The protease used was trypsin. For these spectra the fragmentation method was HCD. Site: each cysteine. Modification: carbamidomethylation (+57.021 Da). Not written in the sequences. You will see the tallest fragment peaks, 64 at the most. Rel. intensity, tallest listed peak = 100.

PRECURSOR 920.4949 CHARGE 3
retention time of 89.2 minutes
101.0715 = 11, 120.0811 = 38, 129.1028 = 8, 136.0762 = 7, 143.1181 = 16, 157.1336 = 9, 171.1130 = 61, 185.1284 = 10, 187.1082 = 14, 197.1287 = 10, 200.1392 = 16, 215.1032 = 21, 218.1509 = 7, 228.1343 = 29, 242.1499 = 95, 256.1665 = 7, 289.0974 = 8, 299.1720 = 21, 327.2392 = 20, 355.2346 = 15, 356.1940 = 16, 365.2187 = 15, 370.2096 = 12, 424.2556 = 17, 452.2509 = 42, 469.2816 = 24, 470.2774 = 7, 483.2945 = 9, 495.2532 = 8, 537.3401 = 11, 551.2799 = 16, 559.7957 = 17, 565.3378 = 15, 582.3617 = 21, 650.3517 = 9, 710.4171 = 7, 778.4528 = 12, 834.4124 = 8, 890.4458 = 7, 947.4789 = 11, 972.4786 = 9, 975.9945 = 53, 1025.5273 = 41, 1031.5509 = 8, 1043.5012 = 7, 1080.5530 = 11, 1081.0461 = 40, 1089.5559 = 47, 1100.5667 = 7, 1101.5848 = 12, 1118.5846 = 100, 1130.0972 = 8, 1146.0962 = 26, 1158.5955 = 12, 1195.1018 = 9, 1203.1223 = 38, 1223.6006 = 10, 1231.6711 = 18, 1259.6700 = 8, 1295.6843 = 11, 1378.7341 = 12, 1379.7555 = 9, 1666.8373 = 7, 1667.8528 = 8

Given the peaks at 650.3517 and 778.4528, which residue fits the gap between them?
It works out to 128.1011, which fits lysine (K) (residue mass 128.0950).

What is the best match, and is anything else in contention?
VAALNIQVGNLCQFLPQDKVGEFAK 0.99

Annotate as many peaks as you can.
  218.1509 y2 +AK
  365.2187 y3 +F
  551.2799 y5 +GE
  650.3517 y6 +V
  778.4528 y7 +K
  1118.5846 y10 +PQD
  559.7957 y10^2
  1231.6711 y11 +L
  1378.7341 y12 +F
  1666.8373 y14 +CQ
  947.4789 y16^2 +NL
  975.9945 y17^2 +G
  1025.5273 y18^2 +V
  1089.5559 y19^2 +Q
  1146.0962 y20^2 +I
  1203.1223 y21^2 +N
  1259.6700 y22^2 +L
  171.1130 b2 +VA
  242.1499 b3 +A
  355.2346 b4 +L
  469.2816 b5 +N
  582.3617 b6 +I
  710.4171 b7 +Q
  129.1028 y1-H2O
  200.1392 y2-H2O
  1100.5667 y10-H2O
  1080.5530 y19-H2O^2
  1081.0461 y19-NH3^2
  452.2509 b5-NH3
  565.3378 b6-NH3
  143.1181 a2
  327.2392 a4
  157.1336 int. AL-CO
  185.1284 int. AL
  228.1343 int. LN
  256.1665 int. AAL
  289.0974 int. CQ
  299.1720 int. ALN
  356.1940 int. NIQ
  370.2096 int. AALN
  101.0715 Imm-Q
  120.0811 Imm-F
  1667.8528 y14+i

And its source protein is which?
Structural maintenance of chromosomes protein 5 (SMC5, Q8IY18), residues 165 to 189.

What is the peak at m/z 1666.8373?
The peak at m/z 1666.8373 comes from y14, that is, the last 14 residues (CQFLPQDKVGEFAK), charge 1+.